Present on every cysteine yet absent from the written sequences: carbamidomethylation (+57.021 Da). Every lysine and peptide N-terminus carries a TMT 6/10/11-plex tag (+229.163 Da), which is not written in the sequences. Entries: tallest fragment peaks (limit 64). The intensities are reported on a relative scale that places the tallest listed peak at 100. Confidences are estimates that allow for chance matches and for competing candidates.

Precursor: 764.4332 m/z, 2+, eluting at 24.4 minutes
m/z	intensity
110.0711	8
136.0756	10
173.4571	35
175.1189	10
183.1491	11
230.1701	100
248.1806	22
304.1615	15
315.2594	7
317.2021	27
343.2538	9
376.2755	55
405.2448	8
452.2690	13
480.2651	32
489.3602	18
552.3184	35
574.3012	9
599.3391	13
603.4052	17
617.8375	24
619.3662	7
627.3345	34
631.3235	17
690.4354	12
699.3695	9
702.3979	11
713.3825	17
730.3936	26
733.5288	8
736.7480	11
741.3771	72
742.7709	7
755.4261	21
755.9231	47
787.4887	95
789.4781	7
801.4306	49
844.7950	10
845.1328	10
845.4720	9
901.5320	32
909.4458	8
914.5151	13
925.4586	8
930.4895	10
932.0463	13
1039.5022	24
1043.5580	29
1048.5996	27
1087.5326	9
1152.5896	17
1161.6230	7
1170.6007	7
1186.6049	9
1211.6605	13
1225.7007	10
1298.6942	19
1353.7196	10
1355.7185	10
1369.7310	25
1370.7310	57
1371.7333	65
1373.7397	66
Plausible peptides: {"SYFNPSNIK": "99%"}
Theoretical neutral mass: 1526.8499 Da | Protein: 1-phosphatidylinositol 4,5-bisphosphate phosphodiesterase zeta-1 (PLCZ1, Q86YW0) | Organism: Homo sapiens | Neutral mass: 1526.852 Da | Order not fixed by the main ion series: none
Peaks accounted for:
230.17 → cleaved tag
787.49 → y5
741.38 → b4
376.28 → y1
755.92 → p-NH3++
627.33 → b3
480.27 → b2
901.53 → y6
1048.60 → y7
317.20 → b1
1039.50 → b7
755.43 → p-H2O++
489.36 → y2
603.41 → y3
713.38 → a4
1152.59 → b8
452.27 → a2
1211.66 → y8
599.34 → a3
690.44 → y4
136.08 → immonium Y
925.46 → b6

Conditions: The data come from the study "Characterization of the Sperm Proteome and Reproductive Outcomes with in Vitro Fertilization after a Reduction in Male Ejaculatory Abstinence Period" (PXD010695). Organism of origin: Homo sapiens. Conditions of this sample: material: sperm from semen; clinical group: normal. Protein digestion was performed with trypsin. The fragmentation method was HCD, and the measurements were made on Orbitrap Fusion.